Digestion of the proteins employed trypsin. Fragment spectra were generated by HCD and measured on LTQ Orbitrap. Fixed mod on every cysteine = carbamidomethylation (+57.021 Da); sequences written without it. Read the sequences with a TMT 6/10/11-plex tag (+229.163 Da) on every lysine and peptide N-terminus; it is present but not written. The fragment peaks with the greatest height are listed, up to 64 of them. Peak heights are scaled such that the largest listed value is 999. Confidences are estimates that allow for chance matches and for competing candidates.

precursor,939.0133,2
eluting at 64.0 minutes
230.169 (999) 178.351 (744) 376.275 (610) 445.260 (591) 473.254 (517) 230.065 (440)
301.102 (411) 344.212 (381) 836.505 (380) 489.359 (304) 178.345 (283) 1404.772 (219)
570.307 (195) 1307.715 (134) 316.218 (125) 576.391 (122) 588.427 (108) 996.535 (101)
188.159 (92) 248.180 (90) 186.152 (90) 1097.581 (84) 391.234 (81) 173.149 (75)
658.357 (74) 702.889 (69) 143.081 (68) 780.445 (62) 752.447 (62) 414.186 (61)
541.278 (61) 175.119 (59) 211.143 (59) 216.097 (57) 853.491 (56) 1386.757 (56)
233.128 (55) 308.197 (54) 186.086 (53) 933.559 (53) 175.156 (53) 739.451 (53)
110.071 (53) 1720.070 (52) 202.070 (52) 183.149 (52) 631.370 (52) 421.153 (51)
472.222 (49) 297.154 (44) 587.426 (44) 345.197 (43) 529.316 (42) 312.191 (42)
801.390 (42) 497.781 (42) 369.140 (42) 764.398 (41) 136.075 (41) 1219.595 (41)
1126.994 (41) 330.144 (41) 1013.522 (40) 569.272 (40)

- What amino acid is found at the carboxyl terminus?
  It is lysine (K).

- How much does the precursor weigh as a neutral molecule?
  (m/z − 1.00728) × 2 = 1876.012 Da.

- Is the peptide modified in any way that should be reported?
  Nope.

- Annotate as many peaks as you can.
  136.075: immonium Y
183.149: PL-CO internal
211.143: PL internal
230.169: whole tag
308.197: PPL internal
312.191: PLT internal
316.218: a(1)
344.212: b(1)
376.275: y(1)
421.153: CPY internal
445.260: a(2)
472.222: PLTC internal
473.254: b(2)
489.359: y(2)
569.272: PPLTC internal
570.307: b(3)
576.391: y(3)
702.889: y(10)++
739.451: y(4)
752.447: a(5)
780.445: b(5)
836.505: y(5)
996.535: y(6)
1097.581: y(7)
1307.715: y(9)
1386.757: y(10)-H2O
1404.772: y(10)

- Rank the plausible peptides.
  NEPPLTCPYSLK
Estimated probability: 0.99
Alternative assignments: none close

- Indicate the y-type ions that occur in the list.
  y1, y2, y3, y4, y5, y6, y7, y9 and y10.

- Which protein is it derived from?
  Translocation protein SEC63 homolog (SEC63, Q9UGP8, Homo sapiens), residues 289 to 300; number of other genes with the same peptide: 1.

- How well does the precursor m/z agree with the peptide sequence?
  -2.6 ppm, based on a calculated m/z of 939.0158.